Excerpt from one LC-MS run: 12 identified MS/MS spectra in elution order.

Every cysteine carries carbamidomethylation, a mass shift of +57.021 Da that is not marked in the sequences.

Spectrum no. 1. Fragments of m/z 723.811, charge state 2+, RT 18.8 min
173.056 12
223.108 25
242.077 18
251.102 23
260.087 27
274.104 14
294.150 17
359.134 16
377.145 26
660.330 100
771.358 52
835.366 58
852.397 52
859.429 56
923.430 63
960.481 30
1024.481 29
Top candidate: GDSYTAQGGTNTM(+15.99)K
Certainty: 90%
Next best: none
Modifications: oxidation on M13 | Share of listed intensity explained: 82% | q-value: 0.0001 | Order not fixed by the main ion series: G1-D2, Q7-T12, M13-K14
Fragment annotation:
* 173.056 = b2
* 223.108 = int. SY-CO
* 242.077 = b3-H2O
* 251.102 = int. SY
* 260.087 = b3
* 294.150 = y2
* 660.330 = y7-CH4SO
* 835.366 = y8-NH3
* 852.397 = y8
* 859.429 = y9-CH4SO
* 923.430 = y9
* 960.481 = y10-CH4SO
* 1024.481 = y10

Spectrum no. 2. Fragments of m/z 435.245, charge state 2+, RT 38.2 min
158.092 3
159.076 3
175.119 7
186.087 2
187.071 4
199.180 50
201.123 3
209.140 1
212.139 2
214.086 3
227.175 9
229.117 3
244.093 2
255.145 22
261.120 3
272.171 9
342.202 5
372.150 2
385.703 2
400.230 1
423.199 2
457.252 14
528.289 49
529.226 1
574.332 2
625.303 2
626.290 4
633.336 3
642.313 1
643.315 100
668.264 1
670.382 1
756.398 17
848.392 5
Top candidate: LLDAGQPR
Certainty: 99%
Next best: none
Modifications: none | Share of listed intensity explained: 92% | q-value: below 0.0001 | Order not fixed by the main ion series: none
Fragment annotation:
* 158.092 = y1-NH3
* 159.076 = int. DA-CO
* 175.119 = y1
* 186.087 = int. GQ
* 187.071 = int. DA
* 199.180 = a2
* 201.123 = int. LD-CO
* 227.175 = b2
* 229.117 = int. LD
* 244.093 = int. DAG
* 255.145 = y2-NH3
* 272.171 = y2
* 342.202 = b3
* 372.150 = int. DAGQ
* 400.230 = y3
* 457.252 = y4
* 528.289 = y5
* 625.303 = y6-H2O
* 626.290 = y6-NH3
* 643.315 = y6
* 756.398 = y7

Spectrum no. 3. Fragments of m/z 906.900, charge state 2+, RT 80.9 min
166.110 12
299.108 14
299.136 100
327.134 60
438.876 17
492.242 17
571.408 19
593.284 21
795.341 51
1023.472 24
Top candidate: YYATYENISDTSSGNK
Certainty: 90%
Next best: none
Modifications: none | Share of listed intensity explained: 74% | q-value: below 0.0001 | Order not fixed by the main ion series: A3-I8, S9-D10, S12-K16
Fragment annotation:
* 299.136 = a2
* 327.134 = b2
* 492.242 = y5
* 593.284 = y6
* 795.341 = y8

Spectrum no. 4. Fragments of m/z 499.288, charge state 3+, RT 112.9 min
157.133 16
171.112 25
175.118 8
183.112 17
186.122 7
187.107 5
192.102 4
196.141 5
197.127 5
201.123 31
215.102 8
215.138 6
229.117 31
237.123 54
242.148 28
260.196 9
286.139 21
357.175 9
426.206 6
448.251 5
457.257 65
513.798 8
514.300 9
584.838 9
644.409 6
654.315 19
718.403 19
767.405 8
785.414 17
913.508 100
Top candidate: LDVAALPGDRVELK
Certainty: 90%
Next best: none
Modifications: none | Share of listed intensity explained: 71% | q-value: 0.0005 | Order not fixed by the main ion series: L1-D2, P7-D9, R10-E12, L13-K14
Fragment annotation:
* 171.112 = int. VA
* 187.107 = int. DV-CO
* 201.123 = a2
* 215.102 = int. DV
* 229.117 = b2
* 242.148 = int. VAA
* 260.196 = y2
* 286.139 = int. DVA
* 357.175 = int. DVAA
* 426.206 = int. PGDR
* 448.251 = y8-H2O++
* 457.257 = y8++
* 513.798 = y9++
* 514.300 = y9++ iso1
* 584.838 = y11++
* 644.409 = y5
* 654.315 = int. PGDRVE
* 913.508 = y8

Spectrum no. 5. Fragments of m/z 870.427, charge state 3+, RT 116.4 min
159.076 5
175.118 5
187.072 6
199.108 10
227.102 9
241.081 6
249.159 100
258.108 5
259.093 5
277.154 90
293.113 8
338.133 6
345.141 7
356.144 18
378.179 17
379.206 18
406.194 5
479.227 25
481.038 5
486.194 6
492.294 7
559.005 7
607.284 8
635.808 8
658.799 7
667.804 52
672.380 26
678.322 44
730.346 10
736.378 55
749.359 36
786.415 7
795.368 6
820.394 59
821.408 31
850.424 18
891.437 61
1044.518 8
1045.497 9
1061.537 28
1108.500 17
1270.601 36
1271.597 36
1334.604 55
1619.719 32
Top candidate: YLLTNTGNANAGTGEAGLAAAAQTCAK
Certainty: 90%
Next best: none
Modifications: only the fixed ones | Share of listed intensity explained: 50% | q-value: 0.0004 | Order not fixed by the main ion series: Y1-L2, L3-A16, G17-L18, C25-K27
Fragment annotation:
* 159.076 = int. TG
* 187.072 = int. GE
* 249.159 = a2
* 258.108 = int. GEA
* 277.154 = b2
* 345.141 = int. GTGE
* 378.179 = y3
* 479.227 = y4
* 607.284 = y5
* 678.322 = y6
* 730.346 = y16-NH3++
* 749.359 = y7
* 820.394 = y8
* 891.437 = y9
* 1045.497 = b10-NH3
* 1061.537 = y11
Probable co-eluting peptide: LYEPEEENPM(+15.99)LGFR, 2+, precursor 870.40. Ions: y1 175.118, y3 379.206, b3 406.194, y4 492.294, y6 736.378, y7 850.424, y9 1108.500, y11 1334.604

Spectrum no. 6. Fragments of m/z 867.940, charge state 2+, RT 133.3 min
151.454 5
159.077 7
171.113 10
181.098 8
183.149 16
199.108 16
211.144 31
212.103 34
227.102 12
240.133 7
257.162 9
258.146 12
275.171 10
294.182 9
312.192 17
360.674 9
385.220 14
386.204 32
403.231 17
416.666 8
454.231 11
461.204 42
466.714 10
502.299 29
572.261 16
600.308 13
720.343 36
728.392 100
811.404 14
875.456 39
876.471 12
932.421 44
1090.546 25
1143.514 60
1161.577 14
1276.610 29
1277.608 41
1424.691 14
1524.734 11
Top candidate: LPTFDASQFPEVQQK
Certainty: 99%
Next best: none
Modifications: none | Share of listed intensity explained: 68% | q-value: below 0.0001 | Order not fixed by the main ion series: S7-Q8, P10-E11, Q14-K15
Fragment annotation:
* 159.077 = int. AS
* 171.113 = int. PT-CO
* 181.098 = int. PT-H2O
* 183.149 = a2
* 199.108 = int. PT
* 211.144 = b2
* 227.102 = int. PE
* 257.162 = y2-H2O
* 258.146 = y2-NH3
* 275.171 = y2
* 294.182 = b3-H2O
* 312.192 = b3
* 385.220 = y3-H2O
* 386.204 = y3-NH3
* 403.231 = y3
* 454.231 = int. PEVQ
* 461.204 = int. PTFD
* 502.299 = y4
* 728.392 = y6
* 811.404 = y14++
* 875.456 = y7
* 1090.546 = y9
* 1161.577 = y10
* 1276.610 = y11
* 1277.608 = y11 iso1
* 1524.734 = y13

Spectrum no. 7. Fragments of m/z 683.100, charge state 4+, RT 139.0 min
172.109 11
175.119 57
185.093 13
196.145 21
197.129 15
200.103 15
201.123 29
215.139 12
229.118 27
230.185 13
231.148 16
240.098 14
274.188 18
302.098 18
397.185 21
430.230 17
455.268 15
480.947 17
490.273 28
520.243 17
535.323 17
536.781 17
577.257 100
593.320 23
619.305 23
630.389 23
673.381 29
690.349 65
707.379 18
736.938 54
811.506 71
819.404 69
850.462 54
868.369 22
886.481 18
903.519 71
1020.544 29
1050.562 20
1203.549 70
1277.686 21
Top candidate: LDIPRPPSTAIDHLPSEAELGEESR
Certainty: 90%
Next best: none
Modifications: none | Share of listed intensity explained: 33% | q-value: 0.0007 | Order not fixed by the main ion series: L1-D2, I3-H13, P15-E19, E22-S24
Fragment annotation:
* 175.119 = y1
* 201.123 = a2
* 229.118 = b2
* 430.230 = b8-NH3++
* 520.243 = y4
* 577.257 = y5
* 690.349 = y6
* 707.379 = b13++
* 1203.549 = y11

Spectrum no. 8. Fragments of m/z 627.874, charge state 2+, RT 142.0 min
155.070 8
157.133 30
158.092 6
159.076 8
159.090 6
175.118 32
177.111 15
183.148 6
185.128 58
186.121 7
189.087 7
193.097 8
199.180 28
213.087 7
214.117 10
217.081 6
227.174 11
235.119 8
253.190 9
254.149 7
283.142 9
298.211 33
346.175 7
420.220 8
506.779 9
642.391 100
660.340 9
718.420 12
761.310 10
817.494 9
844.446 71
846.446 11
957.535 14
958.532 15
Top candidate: LALLSDPVALSR
Certainty: 90%
Next best: none
Modifications: none | Share of listed intensity explained: 68% | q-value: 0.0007 | Order not fixed by the main ion series: L1-A2, S5-D6, P7-S11
Fragment annotation:
* 157.133 = a2
* 158.092 = y1-NH3
* 175.118 = y1
* 185.128 = b2
* 199.180 = int. LL-CO
* 213.087 = int. DP
* 227.174 = int. LL
* 298.211 = b3
* 642.391 = y6
* 844.446 = y8
* 957.535 = y9
* 958.532 = y9 iso1

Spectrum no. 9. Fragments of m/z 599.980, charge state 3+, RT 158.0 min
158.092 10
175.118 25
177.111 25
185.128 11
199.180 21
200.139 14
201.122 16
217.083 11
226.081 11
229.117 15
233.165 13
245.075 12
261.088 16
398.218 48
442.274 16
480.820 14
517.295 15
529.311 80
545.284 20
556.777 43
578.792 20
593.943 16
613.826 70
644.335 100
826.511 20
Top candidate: LFHFPGGGDLIDSPGIR
Certainty: 90%
Next best: none
Modifications: none | Share of listed intensity explained: 55% | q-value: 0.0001 | Order not fixed by the main ion series: L1-H3, G6-I11, P14-I16
Fragment annotation:
* 158.092 = y1-NH3
* 175.118 = y1
* 201.122 = int. DL-CO
* 229.117 = int. DL
* 233.165 = a2
* 398.218 = b3
* 442.274 = y4
* 529.311 = y5
* 545.284 = b4
* 578.792 = y12++
* 644.335 = y6

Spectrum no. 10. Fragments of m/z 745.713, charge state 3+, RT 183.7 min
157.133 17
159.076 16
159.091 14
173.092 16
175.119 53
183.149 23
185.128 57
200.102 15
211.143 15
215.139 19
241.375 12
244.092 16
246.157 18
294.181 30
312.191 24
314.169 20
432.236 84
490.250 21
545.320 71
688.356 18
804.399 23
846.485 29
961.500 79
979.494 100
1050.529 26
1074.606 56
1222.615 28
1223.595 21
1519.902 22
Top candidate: IAEYLGADQEALDTSLLWAR
Certainty: 90%
Next best: none
Modifications: none | Share of listed intensity explained: 55% | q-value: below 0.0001 | Order not fixed by the main ion series: I1-A2, Y4-A11, T14-L16
Fragment annotation:
* 157.133 = a2
* 159.091 = imm(W)
* 175.119 = y1
* 185.128 = b2
* 244.092 = int. DQ
* 246.157 = y2
* 314.169 = b3
* 432.236 = y3
* 545.320 = y4
* 846.485 = y7
* 961.500 = y8
* 1074.606 = y9

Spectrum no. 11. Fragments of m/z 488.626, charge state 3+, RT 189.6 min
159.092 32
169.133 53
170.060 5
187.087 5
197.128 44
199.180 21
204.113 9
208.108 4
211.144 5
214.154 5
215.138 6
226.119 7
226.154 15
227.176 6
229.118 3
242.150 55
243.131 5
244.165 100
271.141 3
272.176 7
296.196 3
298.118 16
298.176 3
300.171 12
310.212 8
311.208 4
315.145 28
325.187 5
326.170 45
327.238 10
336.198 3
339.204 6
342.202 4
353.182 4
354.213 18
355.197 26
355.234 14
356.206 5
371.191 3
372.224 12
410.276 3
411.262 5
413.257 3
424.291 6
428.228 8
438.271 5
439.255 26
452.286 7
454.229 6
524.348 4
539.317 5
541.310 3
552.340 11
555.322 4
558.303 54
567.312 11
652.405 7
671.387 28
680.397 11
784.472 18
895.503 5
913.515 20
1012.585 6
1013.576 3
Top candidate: GALLPVELIWQPK
Certainty: 99%
Next best: none
Modifications: none | Share of listed intensity explained: 86% | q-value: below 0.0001 | Order not fixed by the main ion series: G1-L3, P12-K13
Fragment annotation:
* 159.092 = imm(W)
* 169.133 = int. PV-CO
* 197.128 = int. PV
* 199.180 = int. LL-CO
* 211.144 = int. LP
* 214.154 = a3
* 226.119 = int. QP
* 226.154 = y2-H2O
* 227.176 = int. LL
* 229.118 = int. VE
* 242.150 = b3
* 244.165 = y2
* 271.141 = y4-NH3++
* 272.176 = int. IW-CO
* 300.171 = int. IW
* 310.212 = int. LPV
* 315.145 = int. WQ
* 326.170 = int. PVE
* 327.238 = a4
* 336.198 = y5++
* 342.202 = int. VEL
* 354.213 = y3-H2O
* 355.197 = y3-NH3
* 355.234 = b4
* 372.224 = y3
* 413.257 = int. LIW
* 424.291 = a5
* 428.228 = int. IWQ
* 439.255 = int. LPVE
* 452.286 = b5
* 541.310 = int. LIWQ
* 552.340 = int. PVELI
* 555.322 = y9++
* 558.303 = y4
* 652.405 = a7
* 671.387 = y5
* 680.397 = b7
* 784.472 = y6
* 895.503 = y7-H2O
* 913.515 = y7
* 1012.585 = y8

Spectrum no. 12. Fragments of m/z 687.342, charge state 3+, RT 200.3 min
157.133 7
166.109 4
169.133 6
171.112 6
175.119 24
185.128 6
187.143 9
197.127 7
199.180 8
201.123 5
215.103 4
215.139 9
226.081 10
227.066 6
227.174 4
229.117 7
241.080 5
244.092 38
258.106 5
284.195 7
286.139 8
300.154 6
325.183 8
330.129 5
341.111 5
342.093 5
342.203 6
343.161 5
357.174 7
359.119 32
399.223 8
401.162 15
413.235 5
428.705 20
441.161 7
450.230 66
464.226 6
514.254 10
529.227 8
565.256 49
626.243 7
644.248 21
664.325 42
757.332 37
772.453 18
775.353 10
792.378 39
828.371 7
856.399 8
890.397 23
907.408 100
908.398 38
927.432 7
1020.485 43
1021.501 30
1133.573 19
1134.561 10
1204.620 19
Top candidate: DQDVDAIVALIDQVDSSTR
Certainty: 99%
Next best: none
Modifications: none | Share of listed intensity explained: 76% | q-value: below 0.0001 | Order not fixed by the main ion series: D1-Q2, V4-A6, S16-T18
Fragment annotation:
* 157.133 = int. AI-CO
* 171.112 = int. VA
* 175.119 = y1
* 185.128 = int. AI
* 199.180 = int. LI-CO
* 201.123 = int. ID-CO
* 215.103 = int. DV
* 226.081 = b2-H2O
* 227.066 = b2-NH3
* 227.174 = int. LI
* 229.117 = int. ID
* 244.092 = b2
* 284.195 = int. AIV
* 286.139 = int. VDA
* 300.154 = int. DAI
* 330.129 = int. DVD
* 341.111 = b3-H2O
* 342.093 = b3-NH3
* 342.203 = int. LID
* 343.161 = int. QDV
* 357.174 = int. IDQ
* 359.119 = b3
* 399.223 = int. VDAI
* 401.162 = int. DVDA
* 413.235 = int. ALID
* 441.161 = b4-NH3
* 450.230 = y4
* 565.256 = y5
* 626.243 = b6-H2O
* 644.248 = b6
* 664.325 = y6
* 757.332 = b7
* 775.353 = y7-NH3
* 792.378 = y7
* 856.399 = b8
* 907.408 = y8
* 927.432 = b9
* 1020.485 = y9
* 1133.573 = y10
* 1204.620 = y11

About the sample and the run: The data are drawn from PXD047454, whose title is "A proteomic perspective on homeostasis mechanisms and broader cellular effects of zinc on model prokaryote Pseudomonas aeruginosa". The sample comes from Pseudomonas aeruginosa PAO1. Proteomic study of how zinc availability affects Pseudomonas aeruginosa, comparing cultures grown in M9 minimal medium with or without 14.2 µM added Zn2+. Strain MPAO1 and a cntM knockout unable to make the zinc-complexing metabolite pseudopaline were used, with biological triplicates analysed by both DDA and DIA. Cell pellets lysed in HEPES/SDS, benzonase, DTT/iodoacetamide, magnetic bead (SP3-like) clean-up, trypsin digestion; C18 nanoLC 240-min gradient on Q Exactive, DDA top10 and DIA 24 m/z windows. The sample: material: cells; medium: M9 minimal medium; time: 16 h (mid-log phase). The enzyme used for digestion was trypsin. The mass spectrometer was Q Exactive.